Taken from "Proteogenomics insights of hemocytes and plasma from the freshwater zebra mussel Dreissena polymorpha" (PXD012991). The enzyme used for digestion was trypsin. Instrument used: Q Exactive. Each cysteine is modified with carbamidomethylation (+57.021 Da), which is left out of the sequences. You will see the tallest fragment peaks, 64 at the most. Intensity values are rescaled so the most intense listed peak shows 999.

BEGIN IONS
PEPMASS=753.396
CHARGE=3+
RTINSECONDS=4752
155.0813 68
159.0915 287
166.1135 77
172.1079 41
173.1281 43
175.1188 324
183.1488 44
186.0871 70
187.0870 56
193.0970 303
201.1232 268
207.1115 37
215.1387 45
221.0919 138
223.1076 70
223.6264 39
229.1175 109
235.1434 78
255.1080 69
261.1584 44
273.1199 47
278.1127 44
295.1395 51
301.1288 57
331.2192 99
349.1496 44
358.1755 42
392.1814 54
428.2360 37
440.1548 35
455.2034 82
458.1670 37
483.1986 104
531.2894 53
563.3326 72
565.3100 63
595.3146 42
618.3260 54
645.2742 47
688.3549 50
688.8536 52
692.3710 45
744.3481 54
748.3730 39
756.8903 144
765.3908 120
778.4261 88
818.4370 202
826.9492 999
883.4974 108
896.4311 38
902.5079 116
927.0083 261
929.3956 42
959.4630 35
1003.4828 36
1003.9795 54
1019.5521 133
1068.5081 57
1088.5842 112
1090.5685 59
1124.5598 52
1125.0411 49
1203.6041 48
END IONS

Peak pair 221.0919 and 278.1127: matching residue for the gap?
That is a gap of 57.0208, so it matches glycine (G) (residue mass 57.0215).

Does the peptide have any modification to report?
No reportable modification.

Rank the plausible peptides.
GYGQSIPPVRDWPLEFLQR, near certain

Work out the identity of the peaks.
- immonium W, 159.0915
- internal SI-CO, 173.1281
- y1, 175.1188
- internal GQ, 186.0871
- a2, 193.0970
- internal SI, 201.1232
- b2, 221.0919
- internal GQS-H2O, 255.1080
- internal FL, 261.1584
- internal GQS, 273.1199
- b3, 278.1127
- internal YGQ, 349.1496
- y4, 563.3326
- internal PPVRD, 565.3100
- y5, 692.3710
- y12^2+, 778.4261
- y13-NH3^2+, 818.4370
- y13^2+, 826.9492
- y14^2+, 883.4974
- y7, 902.5079
- y15^2+, 927.0083
- y17^2+, 1019.5521
- y8, 1088.5842
- y9, 1203.6041

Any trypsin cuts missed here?
missed=1; after R10.

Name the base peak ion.
What appears at m/z 826.9492 is y13^2+, namely the last 13 residues (PPVRDWPLEFLQR), charge 2+.